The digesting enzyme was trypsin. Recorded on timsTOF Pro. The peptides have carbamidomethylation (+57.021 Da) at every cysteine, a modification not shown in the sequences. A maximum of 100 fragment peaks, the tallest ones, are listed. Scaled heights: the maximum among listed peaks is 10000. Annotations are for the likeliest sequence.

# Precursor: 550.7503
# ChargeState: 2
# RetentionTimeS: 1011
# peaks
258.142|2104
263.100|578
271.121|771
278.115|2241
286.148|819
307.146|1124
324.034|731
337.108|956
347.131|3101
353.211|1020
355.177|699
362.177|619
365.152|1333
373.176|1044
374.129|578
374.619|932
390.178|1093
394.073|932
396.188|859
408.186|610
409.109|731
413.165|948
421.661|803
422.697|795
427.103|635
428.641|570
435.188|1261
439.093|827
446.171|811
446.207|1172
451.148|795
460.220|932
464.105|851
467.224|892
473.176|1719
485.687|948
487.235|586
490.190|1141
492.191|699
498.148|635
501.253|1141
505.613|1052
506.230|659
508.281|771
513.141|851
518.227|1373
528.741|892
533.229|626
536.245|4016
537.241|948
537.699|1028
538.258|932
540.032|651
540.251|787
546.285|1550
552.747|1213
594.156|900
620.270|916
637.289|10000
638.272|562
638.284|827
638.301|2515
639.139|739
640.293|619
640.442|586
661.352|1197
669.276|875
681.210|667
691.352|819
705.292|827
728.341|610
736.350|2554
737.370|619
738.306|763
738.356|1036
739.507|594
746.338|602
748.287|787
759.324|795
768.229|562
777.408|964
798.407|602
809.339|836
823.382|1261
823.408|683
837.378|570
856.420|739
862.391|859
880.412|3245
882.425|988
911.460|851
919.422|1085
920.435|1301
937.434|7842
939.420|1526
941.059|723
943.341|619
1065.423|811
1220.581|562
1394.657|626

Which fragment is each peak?
258.142 = internal-VTG, 278.115 = b3, 307.146 = y2, 347.131 = b4-H2O, 365.152 = b4, 390.178 = y3-H2O, 408.186 = y3, 446.207 = b5-H2O, 460.220 = y10-H2O(2+), 518.227 = y5-H2O, 536.245 = y5, 620.270 = y6-NH3, 637.289 = y6, 736.350 = y7, 823.408 = y8, 862.391 = y9-H2O, 880.412 = y9, 919.422 = y10-H2O, 937.434 = y10

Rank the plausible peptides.
YGGSVTGATCK - 99%

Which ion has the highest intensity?
m/z 637.289 is labelled y6, which refers to the last 6 residues (TGATCK), charge 1+.

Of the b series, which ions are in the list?
b3 and b4.